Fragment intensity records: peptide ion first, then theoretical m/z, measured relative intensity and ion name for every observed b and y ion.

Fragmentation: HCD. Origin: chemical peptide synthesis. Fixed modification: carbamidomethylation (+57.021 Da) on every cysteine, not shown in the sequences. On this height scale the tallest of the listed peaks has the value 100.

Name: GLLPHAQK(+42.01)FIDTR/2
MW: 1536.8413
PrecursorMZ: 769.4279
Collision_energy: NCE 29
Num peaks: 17
171.113 4 b2
175.119 1 y1
276.167 36 y2
284.197 5 b3
518.309 2 b5
579.307 17 y9(2+)
589.346 4 b6
627.833 100 y10(2+)
651.346 4 y5
684.375 13 y11(2+)
821.452 2 y6
949.510 8 y7
1020.547 19 y8
1157.606 9 y9
1254.659 26 y10
1262.689 14 b11
1367.743 1 y11

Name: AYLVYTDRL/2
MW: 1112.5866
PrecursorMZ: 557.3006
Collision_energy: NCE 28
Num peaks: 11
235.108 70 b2
288.203 6 y2
334.174 3 y5(2+)
348.192 48 b3
403.230 4 y3
440.250 1 y7(2+)
447.260 5 b4
504.278 21 y4
667.341 100 y5
766.409 65 y6
879.493 39 y7

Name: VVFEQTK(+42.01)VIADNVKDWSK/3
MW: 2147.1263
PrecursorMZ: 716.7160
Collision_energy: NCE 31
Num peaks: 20
147.113 51 y1
199.144 65 b2
234.145 13 y2
420.224 13 y3
535.251 19 y4
588.306 16 y10(2+)
637.841 23 y11(2+)
663.346 19 y5
722.893 18 y12(2+)
762.414 18 y6
773.417 60 y13(2+)
837.446 55 y14(2+)
876.457 40 y7
901.968 57 y15(2+)
975.502 95 y16(2+)
991.484 42 y8
1062.521 100 y9
1175.605 97 y10
1274.674 64 y11
1545.827 13 y13

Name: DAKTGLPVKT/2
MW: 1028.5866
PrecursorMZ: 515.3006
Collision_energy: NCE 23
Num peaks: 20
120.066 9 y1
187.071 4 b2
248.160 40 y2
315.166 11 b3
342.190 7 b7(2+)
347.229 2 y3
416.214 12 b4
422.269 44 y8(2+)
444.282 34 y4
455.771 22 b9(2+)
457.787 80 y9(2+)
473.235 4 b5
557.366 4 y5
586.320 45 b6
614.387 17 y6
683.372 3 b7
715.435 39 y7
782.441 100 b8
843.530 8 y8
910.536 9 b9

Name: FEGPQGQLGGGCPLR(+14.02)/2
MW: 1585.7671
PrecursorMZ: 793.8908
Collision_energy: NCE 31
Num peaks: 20
189.135 11 y1
277.118 7 b2
334.140 6 b3
399.271 12 y3
559.251 1 b5
559.302 2 y4
616.324 7 y5
627.325 37 y12(2+)
655.835 31 y13(2+)
673.345 22 y6
720.357 1 y14(2+)
730.366 100 y7
744.331 5 b7
843.451 72 y8
857.415 4 b8
971.509 23 y9
1028.531 71 y10
1156.589 10 y11
1253.642 4 y12
1310.663 11 y13

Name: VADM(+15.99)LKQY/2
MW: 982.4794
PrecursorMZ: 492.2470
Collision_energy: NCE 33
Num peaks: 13
171.113 60 b2
182.081 100 y1
286.140 26 b3
310.140 20 y2
433.175 15 b4
438.235 44 y3
546.259 10 b5
551.319 18 y4
674.354 7 b6
698.354 14 y5
802.413 20 b7
813.381 40 y6
884.418 46 y7